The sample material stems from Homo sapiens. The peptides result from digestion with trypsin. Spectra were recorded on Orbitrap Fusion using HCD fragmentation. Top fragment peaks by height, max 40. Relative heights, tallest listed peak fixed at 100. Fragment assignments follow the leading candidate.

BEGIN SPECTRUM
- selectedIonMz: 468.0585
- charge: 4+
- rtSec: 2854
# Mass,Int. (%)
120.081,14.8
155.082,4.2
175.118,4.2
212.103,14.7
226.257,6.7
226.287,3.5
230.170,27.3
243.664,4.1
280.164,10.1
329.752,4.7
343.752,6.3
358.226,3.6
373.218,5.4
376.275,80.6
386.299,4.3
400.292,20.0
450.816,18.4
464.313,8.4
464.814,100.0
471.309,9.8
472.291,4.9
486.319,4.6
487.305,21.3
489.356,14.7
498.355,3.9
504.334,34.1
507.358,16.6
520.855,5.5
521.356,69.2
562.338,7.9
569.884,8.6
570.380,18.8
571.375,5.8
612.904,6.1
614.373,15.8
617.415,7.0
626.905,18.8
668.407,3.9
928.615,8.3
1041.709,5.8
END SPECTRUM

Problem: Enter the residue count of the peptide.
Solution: Length: 10 residues.

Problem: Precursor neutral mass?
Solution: It comes to 1868.205 Da, via (m/z − 1.00728) × 4.

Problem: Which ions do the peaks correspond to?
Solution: 376.275 is y1 | 504.334 is y2 | 617.415 is y3 | 343.752 is b2++ | 400.292 is b3++ | 928.615 is b4 | 464.814 is b4++ | 1041.709 is b5 | 521.356 is b5++ | 569.884 is b6++ | 626.905 is b7++ | 486.319 is y2-H2O | 487.305 is y2-NH3 | 212.103 is internal-PN | 230.170 is cleaved tag

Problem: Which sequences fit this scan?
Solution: [+229.1629]-K[+229.1629]VIELPNIQK[+229.1629]
Probability: 0.99
Other possibilities: none close

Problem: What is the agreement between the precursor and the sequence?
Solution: By calculation the m/z is 468.0590, which means an error of -1.0 ppm.

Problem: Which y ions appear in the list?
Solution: y1, y2 and y3.

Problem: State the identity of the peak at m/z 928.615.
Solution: That's b4 at m/z 928.615, in other words the first 4 residues (KVIE), charge 1+.

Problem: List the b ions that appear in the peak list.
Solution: b2, b3, b4, b5, b6 and b7.